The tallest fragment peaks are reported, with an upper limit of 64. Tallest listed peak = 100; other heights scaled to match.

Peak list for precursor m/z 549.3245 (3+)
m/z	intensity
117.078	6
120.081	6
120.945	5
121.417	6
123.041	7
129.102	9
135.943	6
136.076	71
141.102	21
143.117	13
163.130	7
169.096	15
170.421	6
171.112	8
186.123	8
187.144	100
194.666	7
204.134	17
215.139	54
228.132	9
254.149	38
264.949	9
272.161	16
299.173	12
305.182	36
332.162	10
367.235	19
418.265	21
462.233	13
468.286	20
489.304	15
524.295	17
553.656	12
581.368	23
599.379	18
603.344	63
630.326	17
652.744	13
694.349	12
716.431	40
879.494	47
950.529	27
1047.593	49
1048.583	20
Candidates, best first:
1. TLVATLPAYLNALTGK (firm, 99%)
Modified residues: none | Monoisotopic mass: 1644.9451 Da | Precursor mass error: +4.0 ppm | Matched intensity: 87% | Bond coverage: 10 of 15 | Source protein: Protein translocase subunit SecA (secA, E6MGH3) | Order taken from the database: T1-L2, V3-L6, G15-K16
Assigned peaks: 129.102 = y(1)-H2O; 136.076 = Y immonium; 141.102 = int PA-CO; 143.117 = int VA-CO; 169.096 = int PA; 171.112 = int VA; 186.123 = y(2)-H2O; 187.144 = a(2); 204.134 = y(2); 215.139 = b(2); 228.132 = int LN; 254.149 = int VAT-H2O; 272.161 = int VAT; 299.173 = int LNA; 305.182 = y(3); 332.162 = int PAY; 367.235 = b(4)-H2O; 418.265 = y(4); 462.233 = int AYLN; 468.286 = b(5)-H2O; 489.304 = y(5); 524.295 = y(10)^2; 581.368 = b(6)-H2O; 599.379 = b(6); 603.344 = y(6); 630.326 = int PAYLNA; 716.431 = y(7); 879.494 = y(8); 950.529 = y(9); 1047.593 = y(10)

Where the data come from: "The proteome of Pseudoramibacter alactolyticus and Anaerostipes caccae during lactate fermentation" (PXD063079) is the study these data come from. Species listed for the study: Anaerostipes caccae and Pseudoramibacter alactolyticus. Digestion enzyme: trypsin. Which instrument and fragmentation? Q Exactive and HCD.